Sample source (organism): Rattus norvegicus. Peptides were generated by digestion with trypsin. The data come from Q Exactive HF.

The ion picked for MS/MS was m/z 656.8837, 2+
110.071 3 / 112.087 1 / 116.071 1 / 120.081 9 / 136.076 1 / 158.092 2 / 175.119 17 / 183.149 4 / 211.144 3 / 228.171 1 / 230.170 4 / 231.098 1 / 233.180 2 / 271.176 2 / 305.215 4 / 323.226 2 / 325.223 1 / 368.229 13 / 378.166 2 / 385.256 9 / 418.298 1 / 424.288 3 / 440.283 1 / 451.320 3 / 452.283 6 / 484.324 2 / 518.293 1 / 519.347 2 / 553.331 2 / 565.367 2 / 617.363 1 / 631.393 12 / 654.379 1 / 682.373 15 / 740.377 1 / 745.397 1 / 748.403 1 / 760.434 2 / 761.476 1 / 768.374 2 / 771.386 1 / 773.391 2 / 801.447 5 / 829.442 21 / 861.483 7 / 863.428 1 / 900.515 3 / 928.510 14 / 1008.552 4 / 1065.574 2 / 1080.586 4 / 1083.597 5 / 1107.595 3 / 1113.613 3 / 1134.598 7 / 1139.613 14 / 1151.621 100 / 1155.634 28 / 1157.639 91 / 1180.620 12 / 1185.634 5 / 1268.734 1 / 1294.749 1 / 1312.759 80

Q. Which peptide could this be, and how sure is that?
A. (+304.21)-FTEFVPLR (confidence 0.99)

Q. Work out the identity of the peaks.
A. 1312.76: parent+, 829.44: b4+, 175.12: y1+, 682.37: b3+, 928.51: b5+, 368.23: y3-NH3+, 631.39: y5+, 385.26: y3+, 120.08: F immonium, 861.48: y7+, 452.28: b1+, 801.45: a4+, 305.22: whole tag, 900.52: a5+, 424.29: a1+, 760.43: y6+, 271.18: y2-NH3+, 484.32: y4+, 158.09: y1-NH3+, 553.33: b2+, 378.17: int(TEF), 654.38: a3+, 112.09: R-NH3 immonium

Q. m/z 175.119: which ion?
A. m/z: 175.119 | Ion: y1+ | Description: the last residue (R), charge 1+

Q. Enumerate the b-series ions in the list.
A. b1, b2, b3, b4 and b5.